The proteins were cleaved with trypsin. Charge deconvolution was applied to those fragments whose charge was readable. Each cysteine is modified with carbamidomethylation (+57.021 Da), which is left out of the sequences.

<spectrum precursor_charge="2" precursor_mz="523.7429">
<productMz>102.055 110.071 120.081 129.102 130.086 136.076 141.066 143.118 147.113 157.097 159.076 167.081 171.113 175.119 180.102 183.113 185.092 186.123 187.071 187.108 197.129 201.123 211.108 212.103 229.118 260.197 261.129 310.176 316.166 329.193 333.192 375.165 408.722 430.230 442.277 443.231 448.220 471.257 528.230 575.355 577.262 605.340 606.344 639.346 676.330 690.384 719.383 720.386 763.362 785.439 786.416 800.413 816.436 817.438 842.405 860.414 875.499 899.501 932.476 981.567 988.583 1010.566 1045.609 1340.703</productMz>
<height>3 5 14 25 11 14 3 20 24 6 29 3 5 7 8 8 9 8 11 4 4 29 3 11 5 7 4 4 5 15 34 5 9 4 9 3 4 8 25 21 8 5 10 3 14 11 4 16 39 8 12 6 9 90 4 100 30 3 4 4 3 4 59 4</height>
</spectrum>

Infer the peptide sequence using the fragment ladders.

Precursor at m/z 523.7429 and 2+, hence neutral mass 1045.471 Da.

We read the y series from the C-terminus, starting from water plus a proton (19.018):
y1 147.113: +128.095 = K
y2 333.192: +186.079 = W
y3 448.220: +115.028 = D
y4 577.262: +129.042 = E
y5 676.330: +99.068 = V
y6 763.362: +87.032 = S
y7 860.414: +97.052 = P
Final y -> MH+: 186.06 = a gap (could be W, or A + D, or E + G, in either order)

Putting the steps together: [186.06 Da]PSVEDWK. This is not a full sequence.

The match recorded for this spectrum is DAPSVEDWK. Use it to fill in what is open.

- DA: calculated 186.064, observed 186.06
Its calculated mass is 1045.472 Da, and the precursor gives 1045.471.

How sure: almost certain, 99%
Assigned peaks:
| m/z | ion |
|---|---|
| 860.414 | y7 |
| 763.362 | y6 |
| 333.192 | y2 |
| 159.076 | a2 |
| 129.102 | y1-18 |
| 528.230 | int. PSVED |
| 147.113 | y1 |
| 676.330 | y5 |
| 130.086 | y1-17 |
| 187.071 | b2 |
| 577.262 | y4 |
| 316.166 | y2-17 |
| 448.220 | y3 |
| 842.405 | y7-18 |
| 102.055 | E immonium |